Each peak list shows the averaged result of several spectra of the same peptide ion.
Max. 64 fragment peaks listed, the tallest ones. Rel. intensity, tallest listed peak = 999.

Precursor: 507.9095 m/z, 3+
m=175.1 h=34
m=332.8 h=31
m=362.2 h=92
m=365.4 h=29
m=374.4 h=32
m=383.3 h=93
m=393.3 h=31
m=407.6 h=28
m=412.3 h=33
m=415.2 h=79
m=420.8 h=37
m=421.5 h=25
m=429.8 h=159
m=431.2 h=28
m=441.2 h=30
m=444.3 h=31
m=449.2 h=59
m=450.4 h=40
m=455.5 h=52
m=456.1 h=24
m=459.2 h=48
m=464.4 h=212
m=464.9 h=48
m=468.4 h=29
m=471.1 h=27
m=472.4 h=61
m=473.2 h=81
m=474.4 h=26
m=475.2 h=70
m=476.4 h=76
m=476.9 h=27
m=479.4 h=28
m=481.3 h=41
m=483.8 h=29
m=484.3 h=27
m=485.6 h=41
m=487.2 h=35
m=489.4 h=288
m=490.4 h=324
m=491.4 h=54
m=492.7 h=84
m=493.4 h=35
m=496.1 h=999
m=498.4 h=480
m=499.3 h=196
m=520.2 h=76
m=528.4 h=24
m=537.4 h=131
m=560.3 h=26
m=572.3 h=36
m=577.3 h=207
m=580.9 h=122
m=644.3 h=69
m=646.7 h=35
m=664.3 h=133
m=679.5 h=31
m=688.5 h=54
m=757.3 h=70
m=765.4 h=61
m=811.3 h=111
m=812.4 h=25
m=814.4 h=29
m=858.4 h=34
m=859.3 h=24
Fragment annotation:
- 464.4: b8-H2O++
- 577.3: y6
- 429.8: b7++
- 664.3: y7
- 537.4: b10++
- 580.9: b11++
- 383.3: y8++
- 362.2: y3
- 492.7: b9-H2O++
- 473.2: b8++
- 520.2: y5
- 757.3: b6
- 644.3: b5
- 765.4: y8
- 449.2: y4
- 858.4: b7
- 332.8: y7++
- 859.3: b7 13C
Top candidate: RNDEEITSGASSQK
Match probability: 0.99
Mods: none
Formula: C59H100N20O27
Monoisotopic mass: 1520.7067 Da
Bond coverage: 7 of 13
Species: Schizosaccharomyces pombe
Residues the ladder does not order: R1-E5, S12-K14

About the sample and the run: Taxonomy: Schizosaccharomyces pombe. Fragmentation | CID. Expect fragment mass errors of up to 0.5 m/z.